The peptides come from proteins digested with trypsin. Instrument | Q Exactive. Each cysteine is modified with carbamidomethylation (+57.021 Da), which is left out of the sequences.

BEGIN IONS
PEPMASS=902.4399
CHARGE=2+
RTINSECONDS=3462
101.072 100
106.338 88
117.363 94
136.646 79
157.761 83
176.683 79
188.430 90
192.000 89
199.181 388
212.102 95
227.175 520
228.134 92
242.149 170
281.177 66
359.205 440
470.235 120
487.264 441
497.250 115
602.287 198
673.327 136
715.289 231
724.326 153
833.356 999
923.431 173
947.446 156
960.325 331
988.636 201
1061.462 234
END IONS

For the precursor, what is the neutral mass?
Using (m/z − 1.00728) × 2, the mass is 1802.865 Da.

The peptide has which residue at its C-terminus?
Residue: arginine (R).

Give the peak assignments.
833.36 y7, 227.18 b2, 487.26 y4, 359.21 y3, 199.18 a2, 1061.46 y9, 602.29 y5, 242.15 int(LQ), 673.33 y6, 470.24 y4-NH3, 101.07 immonium Q

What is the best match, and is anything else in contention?
LLLQQM[Oxidation]DICADQPSR, 99%

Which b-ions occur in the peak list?
b2.

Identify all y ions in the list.
y3, y4, y5, y6, y7 and y9.

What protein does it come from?
Cytosol aminopeptidase (S-Lap1, Q9VSM6), residues 40 to 54.